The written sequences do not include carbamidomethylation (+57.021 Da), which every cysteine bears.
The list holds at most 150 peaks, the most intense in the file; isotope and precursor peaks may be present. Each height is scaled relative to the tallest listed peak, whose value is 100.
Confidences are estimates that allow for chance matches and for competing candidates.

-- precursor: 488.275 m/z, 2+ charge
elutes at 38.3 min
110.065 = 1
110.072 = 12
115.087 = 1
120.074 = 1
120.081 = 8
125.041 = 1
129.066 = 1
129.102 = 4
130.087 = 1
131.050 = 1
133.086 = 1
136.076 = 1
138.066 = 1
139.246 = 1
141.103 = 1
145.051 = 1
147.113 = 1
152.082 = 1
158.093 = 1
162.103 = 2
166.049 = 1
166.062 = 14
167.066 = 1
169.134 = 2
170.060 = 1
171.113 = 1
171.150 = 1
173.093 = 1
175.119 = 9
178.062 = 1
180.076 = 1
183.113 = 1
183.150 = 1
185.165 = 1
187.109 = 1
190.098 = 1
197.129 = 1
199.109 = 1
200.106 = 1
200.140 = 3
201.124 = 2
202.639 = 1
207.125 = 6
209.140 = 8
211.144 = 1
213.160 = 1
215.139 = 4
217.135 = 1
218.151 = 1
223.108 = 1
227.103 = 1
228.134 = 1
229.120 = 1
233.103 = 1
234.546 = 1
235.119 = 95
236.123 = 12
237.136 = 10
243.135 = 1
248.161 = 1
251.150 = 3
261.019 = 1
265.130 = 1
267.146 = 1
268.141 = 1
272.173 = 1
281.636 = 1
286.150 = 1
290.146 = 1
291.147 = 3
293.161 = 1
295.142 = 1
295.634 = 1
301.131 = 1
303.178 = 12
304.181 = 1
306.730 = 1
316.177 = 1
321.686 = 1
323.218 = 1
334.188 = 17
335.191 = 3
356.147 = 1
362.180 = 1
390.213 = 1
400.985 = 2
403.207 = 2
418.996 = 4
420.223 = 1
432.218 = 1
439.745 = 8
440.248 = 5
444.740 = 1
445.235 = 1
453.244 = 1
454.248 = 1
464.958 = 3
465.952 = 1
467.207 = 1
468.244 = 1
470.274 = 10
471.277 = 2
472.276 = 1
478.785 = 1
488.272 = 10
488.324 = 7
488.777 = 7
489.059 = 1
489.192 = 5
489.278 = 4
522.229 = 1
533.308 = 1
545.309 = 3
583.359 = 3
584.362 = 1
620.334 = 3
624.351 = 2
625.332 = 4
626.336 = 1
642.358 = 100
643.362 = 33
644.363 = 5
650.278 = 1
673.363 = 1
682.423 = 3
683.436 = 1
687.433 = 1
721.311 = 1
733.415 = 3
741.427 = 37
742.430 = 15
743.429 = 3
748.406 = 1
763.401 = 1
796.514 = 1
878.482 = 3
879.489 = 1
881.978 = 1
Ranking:
  PHVPLEQR 0.99
Modified residues: none
Bonds covered: 7 of 7
Protein: 5'(3')-deoxyribonucleotidase, cytosolic type (NT5C, Q8TCD5)
Location: 34-41
Observed mass: 974.535 Da
Labelled peaks:
m/z 110.072: imm(H)
m/z 158.093: y1-NH3
m/z 169.134: internal VP-CO
m/z 175.119: y1
m/z 183.150: internal PL-CO
m/z 197.129: internal VP
m/z 207.125: a2
m/z 209.140: internal HV-CO
m/z 211.144: internal PL
m/z 215.139: internal LE-CO
m/z 235.119: b2
m/z 236.123: b2+i
m/z 237.136: internal HV
m/z 243.135: internal LE
m/z 286.150: y2-NH3
m/z 303.178: y2
m/z 304.181: y2+i
m/z 316.177: b3-H2O
m/z 321.686: y5²⁺
m/z 334.188: b3
m/z 335.191: b3+i
m/z 432.218: y3
m/z 439.745: y7²⁺
m/z 440.248: y7²⁺+i
m/z 468.244: internal PLEQ
m/z 488.272: precursor²⁺
m/z 488.777: precursor²⁺+i
m/z 489.278: precursor²⁺+2i
m/z 545.309: y4
m/z 624.351: y5-H2O
m/z 625.332: y5-NH3
m/z 626.336: y5-NH3+i
m/z 642.358: y5
m/z 643.362: y5+i
m/z 644.363: y5+2i
m/z 673.363: b6
m/z 741.427: y6
m/z 742.430: y6+i
m/z 743.429: y6+2i
m/z 878.482: y7
m/z 879.489: y7+i

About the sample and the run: The origin of the sample is Homo sapiens. Ions fragmented via HCD.